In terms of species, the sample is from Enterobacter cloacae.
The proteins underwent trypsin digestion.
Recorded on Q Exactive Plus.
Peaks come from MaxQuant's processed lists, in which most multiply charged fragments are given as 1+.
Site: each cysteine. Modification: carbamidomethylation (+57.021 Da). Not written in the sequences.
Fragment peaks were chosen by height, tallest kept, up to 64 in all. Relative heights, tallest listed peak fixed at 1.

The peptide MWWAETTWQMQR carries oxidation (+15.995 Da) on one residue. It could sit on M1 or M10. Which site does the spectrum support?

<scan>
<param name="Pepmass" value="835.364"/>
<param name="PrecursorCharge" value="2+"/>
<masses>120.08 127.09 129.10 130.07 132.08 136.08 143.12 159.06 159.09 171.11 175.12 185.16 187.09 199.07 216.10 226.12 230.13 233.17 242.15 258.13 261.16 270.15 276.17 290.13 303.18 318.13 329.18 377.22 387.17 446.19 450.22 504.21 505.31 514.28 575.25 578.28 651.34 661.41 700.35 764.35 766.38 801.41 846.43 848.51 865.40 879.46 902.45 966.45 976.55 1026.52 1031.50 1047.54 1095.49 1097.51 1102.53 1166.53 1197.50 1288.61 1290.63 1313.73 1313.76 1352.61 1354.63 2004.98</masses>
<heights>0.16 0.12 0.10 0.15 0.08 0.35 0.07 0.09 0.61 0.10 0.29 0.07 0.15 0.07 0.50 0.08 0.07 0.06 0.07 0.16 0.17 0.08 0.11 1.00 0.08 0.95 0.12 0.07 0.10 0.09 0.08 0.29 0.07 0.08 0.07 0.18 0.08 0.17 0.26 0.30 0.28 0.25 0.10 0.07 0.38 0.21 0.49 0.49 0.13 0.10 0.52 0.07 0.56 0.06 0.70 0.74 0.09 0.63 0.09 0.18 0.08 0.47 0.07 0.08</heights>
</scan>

Ion evidence (b2 at 318.13, y8 at 1095.49 and y9 at 1166.53) fits M10, not M1. The modification is assigned to M10: MWWAETTWQM[Oxidation]QR.

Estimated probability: 0.99
Fragment ions: 175.12 [y1] | 303.18 [y2] | 450.22 [y3] | 578.28 [y4] | 764.35 [y5] | 865.40 [y6] | 966.45 [y7] | 1095.49 [y8] | 1166.53 [y9] | 1352.61 [y10] | 318.13 [b2] | 504.21 [b3] | 575.25 [b4] | 514.28 [y4-CH4SO] | 700.35 [y5-CH4SO] | 801.41 [y6-CH4SO] | 902.45 [y7-CH4SO] | 1031.50 [y8-CH4SO] | 1102.53 [y9-CH4SO] | 1288.61 [y10-CH4SO] | 290.13 [a2] | 230.13 [internal WA-CO] | 258.13 [internal WA] | 387.17 [internal WAE] | 159.09 [imm(W)]